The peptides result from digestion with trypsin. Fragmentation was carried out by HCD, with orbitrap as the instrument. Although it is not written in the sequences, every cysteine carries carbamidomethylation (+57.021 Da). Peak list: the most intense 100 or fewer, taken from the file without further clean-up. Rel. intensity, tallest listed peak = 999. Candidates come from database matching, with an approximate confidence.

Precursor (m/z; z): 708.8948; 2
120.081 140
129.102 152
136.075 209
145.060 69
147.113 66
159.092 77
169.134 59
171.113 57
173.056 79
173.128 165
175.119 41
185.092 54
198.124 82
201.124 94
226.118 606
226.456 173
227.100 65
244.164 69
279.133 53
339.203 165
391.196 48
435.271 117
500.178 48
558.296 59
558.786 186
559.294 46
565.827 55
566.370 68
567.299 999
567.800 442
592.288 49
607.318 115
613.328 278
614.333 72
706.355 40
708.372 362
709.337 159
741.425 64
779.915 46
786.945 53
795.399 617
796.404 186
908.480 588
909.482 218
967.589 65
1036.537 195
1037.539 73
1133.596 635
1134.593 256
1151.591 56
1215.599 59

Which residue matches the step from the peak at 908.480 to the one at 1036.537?
The residue matching the gap of 128.057 is glutamine (Q), residue mass 128.059.

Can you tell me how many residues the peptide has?
Residues: 13.

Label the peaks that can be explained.
y10++ = 567.30, y10 = 1133.60, y7 = 795.40, internal PQ = 226.12, y8 = 908.48, y10++ iso1 = 567.80, y10 iso1 = 1134.59, y8 iso1 = 909.48, y9 = 1036.54, y7 iso1 = 796.40, y10-NH3++ = 558.79, internal IS-CO = 173.13, internal IPQ = 339.20, imm(F) = 120.08, y3 = 435.27, y5 = 607.32, internal IS = 201.12, internal PQ-CO = 198.12, internal GD = 173.06, y9 iso1 = 1037.54, internal GD-CO = 145.06, y10-H2O++ = 558.30, b2 = 171.11, y1 = 175.12

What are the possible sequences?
{"LGIPQISTGDLFR": "99%"}

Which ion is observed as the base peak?
What appears at m/z 567.299 is y10++, namely the last 10 residues (PQISTGDLFR), charge 2+.

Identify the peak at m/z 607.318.
At m/z 607.318: y5, corresponding to the last 5 residues (GDLFR), charge 1+.

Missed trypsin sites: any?
None present.

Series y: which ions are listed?
y1, y3, y5, y7, y8, y9 and y10.